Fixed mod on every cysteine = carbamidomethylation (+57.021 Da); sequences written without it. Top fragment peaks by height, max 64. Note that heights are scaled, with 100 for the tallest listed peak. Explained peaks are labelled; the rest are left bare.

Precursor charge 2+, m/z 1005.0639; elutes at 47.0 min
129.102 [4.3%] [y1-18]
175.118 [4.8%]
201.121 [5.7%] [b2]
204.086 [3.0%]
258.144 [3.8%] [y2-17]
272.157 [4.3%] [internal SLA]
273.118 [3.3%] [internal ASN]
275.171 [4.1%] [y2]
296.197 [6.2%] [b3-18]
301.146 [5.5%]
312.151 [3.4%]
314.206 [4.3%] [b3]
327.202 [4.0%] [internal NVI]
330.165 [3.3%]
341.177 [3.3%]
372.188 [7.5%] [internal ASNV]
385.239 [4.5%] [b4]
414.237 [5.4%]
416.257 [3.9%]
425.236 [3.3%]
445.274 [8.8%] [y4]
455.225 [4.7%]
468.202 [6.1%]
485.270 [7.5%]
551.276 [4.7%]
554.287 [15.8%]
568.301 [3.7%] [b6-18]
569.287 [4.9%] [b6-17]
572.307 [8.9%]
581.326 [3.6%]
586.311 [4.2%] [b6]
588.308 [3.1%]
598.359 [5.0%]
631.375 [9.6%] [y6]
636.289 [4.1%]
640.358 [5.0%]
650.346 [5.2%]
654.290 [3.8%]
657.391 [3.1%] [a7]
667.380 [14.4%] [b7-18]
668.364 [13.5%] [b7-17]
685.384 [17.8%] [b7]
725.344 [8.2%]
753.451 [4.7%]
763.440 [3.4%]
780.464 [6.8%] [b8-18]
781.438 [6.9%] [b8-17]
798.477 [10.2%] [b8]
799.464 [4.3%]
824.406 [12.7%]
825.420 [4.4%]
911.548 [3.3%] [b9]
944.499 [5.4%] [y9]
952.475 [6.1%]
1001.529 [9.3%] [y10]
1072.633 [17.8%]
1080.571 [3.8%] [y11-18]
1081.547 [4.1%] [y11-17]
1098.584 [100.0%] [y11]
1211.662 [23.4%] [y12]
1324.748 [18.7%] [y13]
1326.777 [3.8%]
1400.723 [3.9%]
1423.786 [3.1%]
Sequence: ISLASNVILPGPTDSVAVQK (99%)
Mods: none
Monoisotopic mass: 2008.1205 Da
Mass error: -3.6 ppm
Explained intensity: 64%
Bonds covered: 12 of 19
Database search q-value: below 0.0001
Protein match: Peroxidase 70 (PER70, Q9FMI7)
Residues: 156-175
Stretches of unproven order: I1-S2, S5-N6, P12-D14, S15-V16, A17-V18, Q19-K20

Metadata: The specimen is from Arabidopsis thaliana. Sample conditions: strain: Col-0; material: seedling nuclei; time: 15-day-old seedlings; medium: MS medium with 1% sucrose; extract: nuclear protein extract. The digest was prepared with trypsin. Instrument: Q Exactive Plus.